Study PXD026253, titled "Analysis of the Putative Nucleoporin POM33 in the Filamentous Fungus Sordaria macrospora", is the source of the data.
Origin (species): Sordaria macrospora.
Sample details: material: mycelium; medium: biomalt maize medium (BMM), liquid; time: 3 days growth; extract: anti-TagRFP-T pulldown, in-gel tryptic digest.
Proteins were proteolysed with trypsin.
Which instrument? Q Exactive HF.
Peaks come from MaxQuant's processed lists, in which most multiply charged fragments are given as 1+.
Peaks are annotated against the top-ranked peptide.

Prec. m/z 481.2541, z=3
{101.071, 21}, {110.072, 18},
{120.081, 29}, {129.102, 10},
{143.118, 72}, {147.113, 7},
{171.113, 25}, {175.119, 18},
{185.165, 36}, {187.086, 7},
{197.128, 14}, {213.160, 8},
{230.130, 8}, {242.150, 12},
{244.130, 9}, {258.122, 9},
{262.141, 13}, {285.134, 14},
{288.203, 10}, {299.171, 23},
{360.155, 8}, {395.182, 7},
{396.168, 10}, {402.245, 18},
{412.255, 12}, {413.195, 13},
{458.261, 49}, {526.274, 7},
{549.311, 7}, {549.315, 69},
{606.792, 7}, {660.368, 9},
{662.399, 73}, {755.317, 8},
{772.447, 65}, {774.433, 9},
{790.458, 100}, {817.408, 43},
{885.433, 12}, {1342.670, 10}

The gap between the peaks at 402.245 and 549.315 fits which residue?
That is a gap of 147.070, so it matches phenylalanine (F) (residue mass 147.068).

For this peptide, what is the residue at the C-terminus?
That is arginine (R).

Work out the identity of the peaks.
120.081,imm F
175.119,y1
244.130,b2
288.203,y2
402.245,y3
549.315,y4

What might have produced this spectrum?
KDFLPYEFNLR
ID confidence: 0.99

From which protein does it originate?
Uncharacterized protein (SMACR_00659, A0A8S8ZSS0), residues 271 to 281.

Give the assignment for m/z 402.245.
You are looking at y3 at m/z 402.245, which corresponds to the last 3 residues (NLR), charge 1+.

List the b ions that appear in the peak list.
b2.

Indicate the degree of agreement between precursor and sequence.
That is an error of +0.2 ppm, since the calculated m/z is 481.2540.